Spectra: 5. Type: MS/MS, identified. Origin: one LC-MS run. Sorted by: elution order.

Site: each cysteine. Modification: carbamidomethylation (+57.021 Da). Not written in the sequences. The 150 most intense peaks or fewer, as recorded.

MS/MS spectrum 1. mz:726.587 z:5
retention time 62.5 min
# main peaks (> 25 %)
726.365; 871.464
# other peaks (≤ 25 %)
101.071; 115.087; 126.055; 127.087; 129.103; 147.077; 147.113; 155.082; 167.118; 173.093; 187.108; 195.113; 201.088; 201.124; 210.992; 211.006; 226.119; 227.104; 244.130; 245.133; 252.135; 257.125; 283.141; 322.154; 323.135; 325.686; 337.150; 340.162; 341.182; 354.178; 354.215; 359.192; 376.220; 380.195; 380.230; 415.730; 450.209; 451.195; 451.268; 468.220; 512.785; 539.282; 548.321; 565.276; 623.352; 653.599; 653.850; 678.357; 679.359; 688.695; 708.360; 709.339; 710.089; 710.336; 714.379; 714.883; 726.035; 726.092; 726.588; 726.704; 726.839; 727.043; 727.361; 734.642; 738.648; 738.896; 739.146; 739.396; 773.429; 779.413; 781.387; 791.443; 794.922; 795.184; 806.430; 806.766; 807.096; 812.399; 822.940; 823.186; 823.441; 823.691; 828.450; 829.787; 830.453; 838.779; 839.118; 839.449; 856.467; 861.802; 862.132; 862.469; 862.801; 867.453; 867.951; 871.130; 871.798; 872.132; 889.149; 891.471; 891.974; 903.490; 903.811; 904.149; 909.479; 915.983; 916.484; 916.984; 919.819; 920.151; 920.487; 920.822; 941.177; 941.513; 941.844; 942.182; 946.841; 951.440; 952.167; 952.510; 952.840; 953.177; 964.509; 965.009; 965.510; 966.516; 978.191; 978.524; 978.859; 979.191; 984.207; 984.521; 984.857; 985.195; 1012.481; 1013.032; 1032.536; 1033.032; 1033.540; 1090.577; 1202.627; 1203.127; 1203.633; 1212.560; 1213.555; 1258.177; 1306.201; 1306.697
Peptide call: NPQQPLPPPAGKPQGPPPPPQGGRPHRPPQGQPPQ
Match confidence: 90%
Close rivals: -
Formula: C162H250N52O44
Intensity explained: 27%
Observed mass: 3627.899 Da
Fragment assignments: 147.077 (y1) | 244.130 (y2) | 341.182 (y3) | 867.453 (y16²⁺) | 915.983 (y17²⁺) | 964.509 (y18²⁺) | 1013.032 (y19²⁺) | 1202.627 (y23²⁺) | 919.819 (y27³⁺) | 952.167 (y28³⁺) | 984.521 (y29³⁺) | 340.162 (b3) | 468.220 (b4) | 565.276 (b5) | 678.357 (b6) | 226.119 (y2-H2O) | 227.104 (y2-NH3) | 322.154 (b3-H2O) | 323.135 (b3-NH3) | 450.209 (b4-H2O) | 451.195 (b4-NH3) | 891.471 (b18-NH3²⁺) | 726.588 (p⁵⁺) | 252.135 (int. GPP) | 283.141 (int. PQG) | 354.178 (int. PQQ) | 354.215 (int. KPQ) | 380.195 (int. PQGP) | 451.268 (int. PPAGK) | 548.321 (int. PPPAGK) | 101.071 (immonium Q) | 245.133 (y2 iso1) | 679.359 (b6 iso1) | 867.951 (y16²⁺ iso1) | 891.974 (b18-NH3²⁺ iso1) | 916.484 (y17²⁺ iso1) | 916.984 (y17²⁺ iso2) | 920.151 (y27³⁺ iso1) | 920.487 (y27³⁺ iso2) | 920.822 (y27³⁺ iso3) | 965.009 (y18²⁺ iso1) | 984.857 (y29³⁺ iso1) | 985.195 (y29³⁺ iso2) | 1203.127 (y23²⁺ iso1) | 1203.633 (y23²⁺ iso2)

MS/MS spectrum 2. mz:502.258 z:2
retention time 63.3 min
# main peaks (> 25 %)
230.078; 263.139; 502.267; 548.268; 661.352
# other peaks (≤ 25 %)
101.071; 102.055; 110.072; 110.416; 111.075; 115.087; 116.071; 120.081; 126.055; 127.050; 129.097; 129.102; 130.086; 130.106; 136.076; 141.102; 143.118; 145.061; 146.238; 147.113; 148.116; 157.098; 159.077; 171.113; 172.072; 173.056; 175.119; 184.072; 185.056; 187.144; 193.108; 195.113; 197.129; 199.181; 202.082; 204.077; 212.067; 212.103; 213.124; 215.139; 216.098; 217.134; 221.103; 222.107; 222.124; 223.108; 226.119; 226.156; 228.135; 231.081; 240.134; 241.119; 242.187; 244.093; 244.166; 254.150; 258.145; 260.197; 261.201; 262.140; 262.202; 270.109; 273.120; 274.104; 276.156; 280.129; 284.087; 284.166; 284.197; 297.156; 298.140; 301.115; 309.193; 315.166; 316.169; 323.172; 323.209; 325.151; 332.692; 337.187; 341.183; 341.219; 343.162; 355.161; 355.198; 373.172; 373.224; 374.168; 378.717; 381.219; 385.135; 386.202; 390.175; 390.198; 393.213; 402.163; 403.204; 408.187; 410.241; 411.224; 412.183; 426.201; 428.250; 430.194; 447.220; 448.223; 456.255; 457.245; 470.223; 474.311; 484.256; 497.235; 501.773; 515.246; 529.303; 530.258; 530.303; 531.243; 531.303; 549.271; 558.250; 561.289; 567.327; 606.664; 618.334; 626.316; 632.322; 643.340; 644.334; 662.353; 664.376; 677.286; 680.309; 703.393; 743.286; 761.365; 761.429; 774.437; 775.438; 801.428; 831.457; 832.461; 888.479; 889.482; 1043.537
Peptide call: DGGLLTGNEK
Match confidence: 99%
Close rivals: -
Formula: C41H70N12O17
Intensity explained: 53%
Observed mass: 1002.501 Da
Fragment assignments: 147.113 (y1) | 276.156 (y2) | 390.198 (y3) | 447.220 (y4) | 548.268 (y5) | 661.352 (y6) | 774.437 (y7) | 831.457 (y8) | 888.479 (y9) | 173.056 (b2) | 230.078 (b3) | 343.162 (b4) | 129.102 (y1-H2O) | 130.086 (y1-NH3) | 258.145 (y2-H2O) | 373.172 (y3-NH3) | 430.194 (y4-NH3) | 530.258 (y5-H2O) | 531.243 (y5-NH3) | 643.340 (y6-H2O) | 378.717 (y7-H2O²⁺) | 212.067 (b3-H2O) | 325.151 (b4-H2O) | 145.061 (a2) | 202.082 (a3) | 315.166 (a4) | 143.118 (int. GL-CO) | 159.077 (int. TG) | 171.113 (int. GL) | 172.072 (int. GN) | 187.144 (int. LT-CO) | 197.129 (int. LT-H2O) | 215.139 (int. LT) | 216.098 (int. NE-CO) | 228.135 (int. GGL) | 244.093 (int. NE) | 273.120 (int. TGN) | 284.197 (int. GLL) | 301.115 (int. GNE) | 341.219 (int. GGLL) | 386.202 (int. LTGN) | 402.163 (int. TGNE) | 102.055 (immonium E) | 130.106 (y1-H2O iso1) | 148.116 (y1 iso1) | 231.081 (b3 iso1) | 316.169 (a4 iso1) | 448.223 (y4 iso1) | 549.271 (y5 iso1) | 662.353 (y6 iso1) | 775.438 (y7 iso1) | 832.461 (y8 iso1) | 889.482 (y9 iso1)

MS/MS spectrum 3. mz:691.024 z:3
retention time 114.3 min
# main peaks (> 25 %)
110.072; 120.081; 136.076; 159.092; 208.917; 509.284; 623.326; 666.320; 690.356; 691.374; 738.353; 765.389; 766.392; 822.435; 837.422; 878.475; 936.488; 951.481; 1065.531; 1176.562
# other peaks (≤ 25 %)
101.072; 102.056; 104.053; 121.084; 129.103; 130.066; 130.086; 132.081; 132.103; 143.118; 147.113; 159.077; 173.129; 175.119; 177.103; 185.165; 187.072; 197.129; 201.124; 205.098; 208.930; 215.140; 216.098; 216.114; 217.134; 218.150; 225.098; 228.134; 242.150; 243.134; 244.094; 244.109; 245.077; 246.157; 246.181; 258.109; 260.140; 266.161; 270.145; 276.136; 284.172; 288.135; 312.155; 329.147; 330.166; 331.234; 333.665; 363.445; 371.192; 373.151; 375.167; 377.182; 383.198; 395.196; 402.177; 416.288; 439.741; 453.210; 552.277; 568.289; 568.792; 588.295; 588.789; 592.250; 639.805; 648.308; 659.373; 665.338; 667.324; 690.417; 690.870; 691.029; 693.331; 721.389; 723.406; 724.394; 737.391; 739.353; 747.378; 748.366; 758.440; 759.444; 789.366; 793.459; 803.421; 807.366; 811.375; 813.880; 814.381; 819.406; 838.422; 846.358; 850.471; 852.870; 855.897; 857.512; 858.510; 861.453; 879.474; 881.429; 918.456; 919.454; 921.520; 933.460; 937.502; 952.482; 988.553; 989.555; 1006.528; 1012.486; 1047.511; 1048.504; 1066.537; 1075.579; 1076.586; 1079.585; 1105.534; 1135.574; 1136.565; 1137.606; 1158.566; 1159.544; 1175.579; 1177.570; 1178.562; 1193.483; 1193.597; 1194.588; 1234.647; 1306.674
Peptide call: HSLDVNVIQQ(+0.98)VVDNPQHK
Match confidence: 99%
Close rivals: -
Formula: C89H143N27O30
Intensity explained: 52%
Observed mass: 2070.050 Da
Fragment assignments: 147.113 (y1) | 284.172 (y2) | 509.284 (y4) | 623.326 (y5) | 738.353 (y6) | 837.422 (y7) | 936.488 (y8) | 1065.531 (y9) | 1193.597 (y10) | 1306.674 (y11) | 225.098 (b2) | 453.210 (b4) | 552.277 (b5) | 666.320 (b6) | 333.665 (b6²⁺) | 765.389 (b7) | 383.198 (b7²⁺) | 878.475 (b8) | 439.741 (b8²⁺) | 1006.528 (b9) | 1135.574 (b10) | 568.289 (b10²⁺) | 1234.647 (b11) | 129.103 (y1-H2O) | 130.086 (y1-NH3) | 266.161 (y2-H2O) | 819.406 (y7-H2O) | 1048.504 (y9-NH3) | 1175.579 (y10-H2O) | 1176.562 (y10-NH3) | 588.295 (y10-H2O²⁺) | 588.789 (y10-NH3²⁺) | 648.308 (b6-H2O) | 747.378 (b7-H2O) | 748.366 (b7-NH3) | 861.453 (b8-NH3) | 737.391 (a7) | 173.129 (int. SL-CO) | 201.124 (int. SL) | 242.150 (int. IQ) | 258.109 (int. QQ(+0.98)) | 329.147 (int. DVN) | 371.192 (int. IQQ(+0.98)) | 101.072 (immonium Q) | 110.072 (immonium H) | 568.792 (b10²⁺ iso1) | 667.324 (b6 iso1) | 739.353 (y6 iso1) | 766.392 (b7 iso1) | 838.422 (y7 iso1) | 879.474 (b8 iso1) | 1066.537 (y9 iso1) | 1177.570 (y10-NH3 iso1)

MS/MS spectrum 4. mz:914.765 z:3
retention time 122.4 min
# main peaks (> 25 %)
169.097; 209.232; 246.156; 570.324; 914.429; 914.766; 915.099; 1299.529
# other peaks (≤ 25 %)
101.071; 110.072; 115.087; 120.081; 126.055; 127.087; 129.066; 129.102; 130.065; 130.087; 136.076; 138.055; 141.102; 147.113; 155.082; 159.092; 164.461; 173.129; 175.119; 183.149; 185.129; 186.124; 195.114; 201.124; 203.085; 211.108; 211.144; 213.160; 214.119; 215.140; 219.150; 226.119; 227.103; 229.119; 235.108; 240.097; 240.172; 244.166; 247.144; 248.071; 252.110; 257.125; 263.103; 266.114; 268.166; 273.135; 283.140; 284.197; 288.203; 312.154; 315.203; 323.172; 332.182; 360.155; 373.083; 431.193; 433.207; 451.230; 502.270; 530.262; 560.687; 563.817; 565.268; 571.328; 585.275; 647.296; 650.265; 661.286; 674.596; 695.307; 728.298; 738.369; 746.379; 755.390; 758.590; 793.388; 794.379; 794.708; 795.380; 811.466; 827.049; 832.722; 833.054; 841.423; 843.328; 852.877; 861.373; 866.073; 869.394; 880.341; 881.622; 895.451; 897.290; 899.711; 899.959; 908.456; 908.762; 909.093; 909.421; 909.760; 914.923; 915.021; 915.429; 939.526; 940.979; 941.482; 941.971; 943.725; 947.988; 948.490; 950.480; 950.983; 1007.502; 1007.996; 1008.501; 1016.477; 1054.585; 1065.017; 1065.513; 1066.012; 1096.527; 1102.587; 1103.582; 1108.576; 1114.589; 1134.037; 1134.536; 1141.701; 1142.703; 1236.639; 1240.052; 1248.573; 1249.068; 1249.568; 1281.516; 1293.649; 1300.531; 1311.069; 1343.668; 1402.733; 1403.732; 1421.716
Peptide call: FVDNHDN(+0.98)QRGHGAGGASILTFWDAR
Match confidence: 85%
Close rivals: FVDN(+0.98)HDNQRGHGAGGASILTFWDAR (prob. 15%)
Localization is not certain.
Formula: C119H172N38O38
Intensity explained: 43%
Observed mass: 2741.273 Da
Fragment assignments (top candidate): 175.119 (y1) | 246.156 (y2) | 795.380 (y6) | 908.456 (y7) | 1108.576 (y9) | 1236.639 (y11) | 1293.649 (y12) | 1421.716 (y14) | 950.480 (y18²⁺) | 1065.513 (y20²⁺) | 1134.037 (y21²⁺) | 794.379 (y22³⁺) | 1248.573 (y23²⁺) | 832.722 (y23³⁺) | 247.144 (b2) | 728.298 (b6) | 843.328 (b7) | 661.286 (b11²⁺) | 861.373 (b17²⁺) | 502.270 (y8-H2O²⁺) | 1016.477 (b20-NH3²⁺) | 1240.052 (b23-H2O²⁺) | 219.150 (a2) | 908.762 (p-H2O³⁺) | 914.766 (p³⁺) | 252.110 (int. GHG) | 257.125 (int. AGGA) | 101.071 (immonium Q) | 110.072 (immonium H) | 120.081 (immonium F) | 159.092 (immonium W) | 794.708 (y22³⁺ iso1) | 833.054 (y23³⁺ iso1) | 909.093 (p-H2O³⁺ iso1) | 909.421 (p-H2O³⁺ iso2) | 909.760 (p-H2O³⁺ iso3) | 915.099 (p³⁺ iso1) | 915.429 (p³⁺ iso2) | 950.983 (y18²⁺ iso1) | 1066.012 (y20²⁺ iso1) | 1134.536 (y21²⁺ iso1) | 1249.068 (y23²⁺ iso1) | 1249.568 (y23²⁺ iso2)

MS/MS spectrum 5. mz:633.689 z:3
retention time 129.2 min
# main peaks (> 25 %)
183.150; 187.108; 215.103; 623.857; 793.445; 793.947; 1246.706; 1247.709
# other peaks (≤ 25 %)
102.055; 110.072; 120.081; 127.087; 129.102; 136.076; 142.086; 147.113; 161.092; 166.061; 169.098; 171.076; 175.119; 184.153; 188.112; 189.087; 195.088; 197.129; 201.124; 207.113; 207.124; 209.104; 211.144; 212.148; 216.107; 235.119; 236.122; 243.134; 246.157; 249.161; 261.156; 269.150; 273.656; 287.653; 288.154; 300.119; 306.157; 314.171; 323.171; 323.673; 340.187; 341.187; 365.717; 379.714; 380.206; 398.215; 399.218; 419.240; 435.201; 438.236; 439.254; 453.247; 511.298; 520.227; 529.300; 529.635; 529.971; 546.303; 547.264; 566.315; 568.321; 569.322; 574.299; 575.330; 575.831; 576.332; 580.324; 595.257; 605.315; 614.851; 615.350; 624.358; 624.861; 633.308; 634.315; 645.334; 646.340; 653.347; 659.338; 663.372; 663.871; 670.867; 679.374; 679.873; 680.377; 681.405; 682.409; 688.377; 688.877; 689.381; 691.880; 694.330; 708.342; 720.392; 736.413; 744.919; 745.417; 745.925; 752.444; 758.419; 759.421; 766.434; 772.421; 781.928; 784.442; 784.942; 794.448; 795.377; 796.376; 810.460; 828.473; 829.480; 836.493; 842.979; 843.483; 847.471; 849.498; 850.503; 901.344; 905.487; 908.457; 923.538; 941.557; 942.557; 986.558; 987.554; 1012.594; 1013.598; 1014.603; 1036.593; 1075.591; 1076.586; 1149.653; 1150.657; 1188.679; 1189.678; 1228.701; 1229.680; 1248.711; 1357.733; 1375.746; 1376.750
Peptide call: DVVPIEPHALFLGIHGGK
Match confidence: 99%
Close rivals: -
Formula: C89H139N23O23
Intensity explained: 82%
Observed mass: 1898.045 Da
Fragment assignments: 147.113 (y1) | 261.156 (y3) | 398.215 (y4) | 511.298 (y5) | 568.321 (y6) | 681.405 (y7) | 828.473 (y8) | 941.557 (y9) | 1012.594 (y10) | 1149.653 (y11) | 575.330 (y11²⁺) | 1246.706 (y12) | 623.857 (y12²⁺) | 1375.746 (y13) | 688.377 (y13²⁺) | 744.919 (y14²⁺) | 793.445 (y15²⁺) | 529.300 (y15³⁺) | 842.979 (y16²⁺) | 215.103 (b2) | 314.171 (b3) | 653.347 (b6) | 129.102 (y1-H2O) | 380.206 (y4-H2O) | 1229.680 (y12-NH3) | 1357.733 (y13-H2O) | 679.374 (y13-H2O²⁺) | 736.413 (y14-NH3²⁺) | 784.442 (y15-H2O²⁺) | 187.108 (a2) | 183.150 (int. PI-CO) | 195.088 (int. HG) | 197.129 (int. VP) | 207.124 (int. PH-CO) | 209.104 (int. HA) | 211.144 (int. PI) | 235.119 (int. PH) | 243.134 (int. IE) | 306.157 (int. PHA) | 340.187 (int. PIE) | 419.240 (int. PHAL) | 435.201 (int. EPHA) | 439.254 (int. VPIE) | 574.299 (int. PIEPH) | 645.334 (int. PIEPHA) | 102.055 (immonium E) | 110.072 (immonium H) | 120.081 (immonium F) | 184.153 (int. PI-CO iso1) | 188.112 (a2 iso1) | 212.148 (int. PI iso1) | 216.107 (b2 iso1) | 236.122 (int. PH iso1) | 341.187 (int. PIE iso1) | 399.218 (y4 iso1) | 529.635 (y15³⁺ iso1) | 529.971 (y15³⁺ iso2) | 569.322 (y6 iso1) | 575.831 (y11²⁺ iso1) | 576.332 (y11²⁺ iso2) | 624.358 (y12²⁺ iso1) | 624.861 (y12²⁺ iso2) | 646.340 (int. PIEPHA iso1) | 679.873 (y13-H2O²⁺ iso1) | 680.377 (y13-H2O²⁺ iso2) | 682.409 (y7 iso1) | 688.877 (y13²⁺ iso1) | 689.381 (y13²⁺ iso2) | 745.417 (y14²⁺ iso1) | 745.925 (y14²⁺ iso2) | 784.942 (y15-H2O²⁺ iso1) | 793.947 (y15²⁺ iso1) | 794.448 (y15²⁺ iso2) | 829.480 (y8 iso1) | 843.483 (y16²⁺ iso1) | 942.557 (y9 iso1) | 1013.598 (y10 iso1) | 1014.603 (y10 iso2) | 1150.657 (y11 iso1) | 1247.709 (y12 iso1) | 1248.711 (y12 iso2) | 1376.750 (y13 iso1)

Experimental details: Material from Homo sapiens was analysed. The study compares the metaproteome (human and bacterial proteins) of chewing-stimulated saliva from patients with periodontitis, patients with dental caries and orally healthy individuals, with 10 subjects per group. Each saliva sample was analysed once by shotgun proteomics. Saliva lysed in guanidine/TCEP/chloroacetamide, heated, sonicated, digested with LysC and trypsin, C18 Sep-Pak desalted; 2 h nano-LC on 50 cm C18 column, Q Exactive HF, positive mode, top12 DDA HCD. The sample: material: stimulated saliva; extract: LysC and trypsin digest; method: nano-LC C18 reversed phase, Q Exactive HF, top12 DDA HCD. Fragmentation was done with HCD.